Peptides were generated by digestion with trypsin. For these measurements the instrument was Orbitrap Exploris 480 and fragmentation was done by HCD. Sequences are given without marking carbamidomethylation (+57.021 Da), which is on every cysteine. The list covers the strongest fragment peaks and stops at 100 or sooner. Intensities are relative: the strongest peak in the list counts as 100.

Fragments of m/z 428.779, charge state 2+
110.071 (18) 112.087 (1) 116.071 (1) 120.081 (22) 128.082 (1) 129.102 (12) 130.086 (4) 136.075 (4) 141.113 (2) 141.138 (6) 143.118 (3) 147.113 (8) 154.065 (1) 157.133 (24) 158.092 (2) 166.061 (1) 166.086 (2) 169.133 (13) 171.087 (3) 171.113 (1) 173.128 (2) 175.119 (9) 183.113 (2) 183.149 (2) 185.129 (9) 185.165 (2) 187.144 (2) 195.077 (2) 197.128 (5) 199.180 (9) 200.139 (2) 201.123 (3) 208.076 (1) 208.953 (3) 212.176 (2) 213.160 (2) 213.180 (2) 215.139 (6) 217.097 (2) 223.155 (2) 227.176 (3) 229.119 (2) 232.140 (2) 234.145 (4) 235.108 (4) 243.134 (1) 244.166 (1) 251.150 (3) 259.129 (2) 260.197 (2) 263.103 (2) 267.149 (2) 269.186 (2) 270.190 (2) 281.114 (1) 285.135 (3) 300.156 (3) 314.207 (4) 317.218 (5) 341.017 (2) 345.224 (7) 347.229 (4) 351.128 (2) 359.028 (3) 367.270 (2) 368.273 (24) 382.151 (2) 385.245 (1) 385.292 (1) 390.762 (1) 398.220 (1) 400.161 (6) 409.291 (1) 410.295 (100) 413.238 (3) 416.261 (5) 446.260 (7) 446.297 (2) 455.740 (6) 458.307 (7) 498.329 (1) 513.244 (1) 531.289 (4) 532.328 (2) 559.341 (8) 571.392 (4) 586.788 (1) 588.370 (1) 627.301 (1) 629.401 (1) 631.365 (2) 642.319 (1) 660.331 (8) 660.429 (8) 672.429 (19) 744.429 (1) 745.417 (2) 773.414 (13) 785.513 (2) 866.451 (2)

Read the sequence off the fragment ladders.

The uncharged mass of the precursor at m/z 428.779 (2+) is 855.543 Da.

y fragments, read from the C-terminus, starting with one water and one proton (19.018):
y1 147.113: +128.095 = K
y2 260.197: +113.084 = L/I
y3 317.218: +57.021 = G
y4 446.260: +129.042 = E
y5 559.341: +113.081 = L/I
y6 672.429: +113.088 = L/I
y7 785.513: +113.084 = L/I
Subtract the last y ion from the whole peptide (MH+): 71.04 = A

ALLIEGLK matches; calculated mass 855.543 Da. Telling L from I takes more than these masses.

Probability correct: 99%
Fragment ions: 129.102 [y1-18], 130.086 [y1-17], 147.113 [y1], 157.133 [a2], 185.129 [b2], 260.197 [y2], 317.218 [y3], 446.260 [y4], 559.341 [y5], 672.429 [y6], 785.513 [y7]
Probable co-eluting peptide: IDFHLEDAIGR (3+, m/z 429.22): 175.119 [y1], 229.119 [b2], 232.140 [y2], 345.224 [y3], 416.261 [y4], 513.244 [b4], 531.289 [y5], 660.331 [y6], 773.414 [y7]